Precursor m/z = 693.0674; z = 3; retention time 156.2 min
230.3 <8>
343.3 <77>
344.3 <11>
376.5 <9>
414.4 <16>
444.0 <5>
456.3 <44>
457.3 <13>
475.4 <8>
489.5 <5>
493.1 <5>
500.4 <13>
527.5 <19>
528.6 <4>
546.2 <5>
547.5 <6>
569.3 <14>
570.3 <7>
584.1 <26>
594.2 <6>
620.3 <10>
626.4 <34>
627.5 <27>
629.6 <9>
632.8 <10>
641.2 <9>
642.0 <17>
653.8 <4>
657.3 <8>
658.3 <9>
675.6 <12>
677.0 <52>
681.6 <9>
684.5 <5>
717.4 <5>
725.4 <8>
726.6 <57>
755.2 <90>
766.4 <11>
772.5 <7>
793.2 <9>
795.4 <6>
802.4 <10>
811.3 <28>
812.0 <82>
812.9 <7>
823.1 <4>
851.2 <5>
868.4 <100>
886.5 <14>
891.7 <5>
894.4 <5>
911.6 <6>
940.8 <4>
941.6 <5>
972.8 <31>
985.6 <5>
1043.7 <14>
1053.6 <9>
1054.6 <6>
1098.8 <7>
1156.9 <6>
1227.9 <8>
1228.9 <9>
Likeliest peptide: (+229.16)-NEAIDPAILDAVGLLPAR
Confidence: confident
Mods: a TMT 6/10/11-plex tag on the N-terminus
Formula: C90[13C]4H158N23[15N]O28
Theoretical neutral mass: 2076.1782 Da
Share of listed intensity explained: 55%
Bond coverage: 10 of 17
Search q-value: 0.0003
Source protein: FPL domain-containing protein (PAPYR_1333, A0ABQ8UUV5)
Residues: 429-446
Organism: Paratrimastix pyriformis
Precursor neutral mass: 2076.180 Da
Identified fragments: y3 = 343.3; y4 or y9++ = 456.3; b8++ or b3-NH3 = 527.5; y5 or y11++ = 569.3; b9++ = 584.1; y6 = 626.4; b10++ = 641.2; b4 = 657.3; b11++ = 677.0; b12-H2O++ = 717.4; y7 = 725.4; b12++ = 726.6; b13++ = 755.2; b5 = 772.5; b14++ = 811.3; b15++ = 868.4; y9 = 911.6; b8 = 1053.6; b8 M+1 = 1054.6

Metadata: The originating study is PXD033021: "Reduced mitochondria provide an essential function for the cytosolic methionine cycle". organism=Paratrimastix pyriformis. Experimental condition: material: cells; tmt channels: differential centrifugation subcellular fractions (LOPIT). Protease: trypsin. Data were collected with CID fragmentation on Orbitrap Fusion. MS2 resolution: low (0.5 m/z tolerance).